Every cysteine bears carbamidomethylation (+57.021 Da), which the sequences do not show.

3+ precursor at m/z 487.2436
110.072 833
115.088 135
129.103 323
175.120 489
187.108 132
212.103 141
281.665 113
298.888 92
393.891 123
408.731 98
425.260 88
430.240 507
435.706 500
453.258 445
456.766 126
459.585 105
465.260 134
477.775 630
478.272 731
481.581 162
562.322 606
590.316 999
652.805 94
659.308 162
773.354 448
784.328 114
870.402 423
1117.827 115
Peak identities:
187.11 → y2 +PA
430.24 → y4 +SR
659.31 → y6 +ND
773.35 → y7 +N
870.40 → y8 +P
435.71 → y8(2+)
453.26 → b5
590.32 → b6 +H
425.26 → a5
562.32 → a6
212.10 → PN internal
110.07 → imm(H)
Candidate: RPGAAHPNNDSRPA
Confidence in the match: fairly confident, 90%
Next best: nothing close
Mods: none | Chemical formula: C59H94N24O20 | Theoretical neutral mass: 1458.7076 Da | Explained intensity: 60% | Backbone bonds with an ion: 6 of 13 | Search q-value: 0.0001 | Species: Frankia alni | Observed mass: 1458.709 Da | Order not fixed by the main ion series: R1-A5, N9-D10, S11-R12, P13-A14

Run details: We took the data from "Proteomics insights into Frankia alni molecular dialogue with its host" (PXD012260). Species sampled: Frankia alni ACN14a. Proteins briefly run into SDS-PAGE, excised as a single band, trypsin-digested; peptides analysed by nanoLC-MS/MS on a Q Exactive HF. Sample details: strain: ACN14a. Enzyme used for proteolysis: trypsin.